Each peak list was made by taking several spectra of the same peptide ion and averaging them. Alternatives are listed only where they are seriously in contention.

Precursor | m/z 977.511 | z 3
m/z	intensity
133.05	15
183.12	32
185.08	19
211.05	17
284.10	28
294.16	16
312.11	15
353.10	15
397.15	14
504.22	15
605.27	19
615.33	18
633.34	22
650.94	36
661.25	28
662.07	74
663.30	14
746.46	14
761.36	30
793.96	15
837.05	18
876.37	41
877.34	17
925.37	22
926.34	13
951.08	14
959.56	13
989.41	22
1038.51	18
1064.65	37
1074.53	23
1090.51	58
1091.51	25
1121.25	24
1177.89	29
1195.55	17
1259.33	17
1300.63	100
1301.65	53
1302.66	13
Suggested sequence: LALYTALGGVDPSVC[Carbamidomethyl]LPITIDVGTNNEK
How sure: high
Mods: carbamidomethylation on C15; Formula: C129H212N32O43S; Theoretical neutral mass: 2929.5107 Da; Share of listed intensity explained: 56%; Bonds covered: 14 of 27; Residues whose order the peaks leave open: L1-A2, L3-A6, G9-V10, P12-S13, V14-L16, P17-I18, V22-G23, N25-K28
Labelled peaks: y4 (504.22); y5 (605.27); y7 (761.36); y8 (876.37); y9 (989.41); y10 (1090.51); y12 (1300.63); y12^2+ (650.94); y15^2+ (837.05); y20^2+ (1064.65); b2 (185.08); b6 (633.34); b7 (746.46); b10 (959.56); b11 (1074.53); b6-18 (615.33); y8 isotope (877.34); y10 isotope (1091.51); y12 isotope (1301.65)

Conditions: Taxon: Zea mays. Tandem mass spectra were obtained by HCD. Fragments were measured at unit resolution, so match them within 0.5 m/z.